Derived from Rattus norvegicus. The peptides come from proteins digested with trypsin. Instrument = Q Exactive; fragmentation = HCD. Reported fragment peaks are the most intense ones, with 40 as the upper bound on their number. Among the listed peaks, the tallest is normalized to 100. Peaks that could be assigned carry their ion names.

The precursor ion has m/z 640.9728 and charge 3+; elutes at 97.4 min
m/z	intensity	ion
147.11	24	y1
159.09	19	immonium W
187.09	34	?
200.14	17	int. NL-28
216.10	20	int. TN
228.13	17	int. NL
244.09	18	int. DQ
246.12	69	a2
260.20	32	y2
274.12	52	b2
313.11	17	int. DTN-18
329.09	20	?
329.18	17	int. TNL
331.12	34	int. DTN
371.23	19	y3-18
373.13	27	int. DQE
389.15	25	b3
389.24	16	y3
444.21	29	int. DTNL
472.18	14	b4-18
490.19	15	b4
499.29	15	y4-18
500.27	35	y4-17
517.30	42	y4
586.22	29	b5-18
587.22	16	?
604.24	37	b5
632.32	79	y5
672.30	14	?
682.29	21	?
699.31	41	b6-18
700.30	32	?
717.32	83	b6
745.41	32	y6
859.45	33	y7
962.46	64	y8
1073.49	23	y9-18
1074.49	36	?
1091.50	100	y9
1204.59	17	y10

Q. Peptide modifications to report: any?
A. No modifications to list.

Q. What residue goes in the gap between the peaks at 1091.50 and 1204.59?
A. Subtraction gives 113.09, which matches the residue mass of leucine or isoleucine (L/I) (113.08).

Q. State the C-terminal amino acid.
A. Lysine [K].

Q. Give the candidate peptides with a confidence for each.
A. {"SWDTNLIECNLDQELK": "near certain, 99%"}

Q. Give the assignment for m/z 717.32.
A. m/z 717.32 is labelled b6, which refers to the first 6 residues (SWDTNL), charge 1+.

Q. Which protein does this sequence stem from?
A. Microtubule-associated protein 1B (Map1b, P15205), residues 65 to 80.